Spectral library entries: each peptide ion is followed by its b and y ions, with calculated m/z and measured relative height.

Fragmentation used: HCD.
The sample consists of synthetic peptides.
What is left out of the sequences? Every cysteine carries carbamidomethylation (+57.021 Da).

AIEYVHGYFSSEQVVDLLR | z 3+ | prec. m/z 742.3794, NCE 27
175.119	10	y1
185.128	26	b2
288.203	6	y2
308.195	2	y5^2
314.171	9	b3
401.287	15	y3
477.234	4	b4
516.314	38	y4
584.277	3	b10^2
615.382	100	y5
627.793	4	b11^2
692.314	8	b12^2
713.362	4	b6
714.451	64	y6
756.344	17	b13^2
770.383	4	b7
805.878	9	b14^2
842.509	44	y7
933.446	21	b8
956.484	8	y16^2
971.552	13	y8
1021.005	34	y17^2
1058.584	9	y9
1080.515	22	b9
1145.616	6	y10
1167.547	8	b10
1254.579	8	b11
1383.622	14	b12
1511.680	10	b13

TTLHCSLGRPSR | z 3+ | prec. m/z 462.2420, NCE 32
175.119	4	y1
180.106	1	y3^2
203.103	13	b2
286.667	1	y5^2
343.209	2	y6^2
359.204	8	y3
386.725	10	y7^2
453.246	1	b4
466.740	64	y8^2
513.761	1	b9^2
535.270	100	y9^2
591.812	72	y10^2
642.336	10	y11^2
772.442	3	y7
932.473	2	y8

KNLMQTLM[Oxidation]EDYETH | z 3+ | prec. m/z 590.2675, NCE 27
156.077	53	y1
243.145	4	b2
257.124	28	y2
275.119	2	y4^2
308.168	8	b5^2
356.229	15	b3
358.692	22	b6^2
386.167	13	y3
415.234	9	b7^2
470.671	47	y7^2
487.270	24	b4
488.751	8	b8^2
527.213	16	y8^2
549.230	34	y4
553.273	2	b9^2
577.737	10	y9^2
615.328	32	b5
641.766	5	y10^2
664.257	36	y5
707.287	3	y11^2
716.376	72	b6
793.300	65	y6
829.460	34	b7
940.335	100	y7
976.495	3	b8
1053.419	6	y8
1154.467	4	y9
1220.565	2	b10

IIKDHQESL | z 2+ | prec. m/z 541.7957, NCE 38
110.071	22	immonium H
132.102	41	y1
219.134	49	y2
227.175	23	b2
368.211	11	b6^2
428.712	9	y7^2
432.732	6	b7^2
470.297	9	b4
476.248	16	b8^2
485.254	10	y8^2
607.356	20	b5
613.294	38	y5
728.321	27	y6
735.415	6	b6
856.416	100	y7
864.457	5	b7
951.489	7	b8
969.500	35	y8

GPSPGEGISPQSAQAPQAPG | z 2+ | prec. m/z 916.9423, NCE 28
155.081	4	b2
173.092	100	y2
242.114	8	b3
244.129	25	y3
469.241	53	y5
525.230	7	b6
540.278	10	y6
695.336	23	b8
782.368	21	b9
879.421	14	b10
1007.479	8	b11
1051.517	8	y11
1094.511	7	b12
1165.548	10	b13
1293.607	14	b14
1364.644	51	b15
1589.755	5	b17
1660.792	14	b18

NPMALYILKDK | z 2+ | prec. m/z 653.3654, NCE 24
147.113	10	y1
212.103	20	b2
262.140	22	y2
343.143	26	b3
390.235	16	y3
414.181	31	b4
503.319	15	y4
527.265	22	b5
547.818	36	y9^2
580.313	2	b10^2
596.344	100	y10^2
616.403	18	y5
690.328	14	b6
779.466	39	y6
803.412	14	b7
892.550	47	y7
916.496	11	b8
963.587	60	y8
1094.628	22	y9
1159.618	11	b10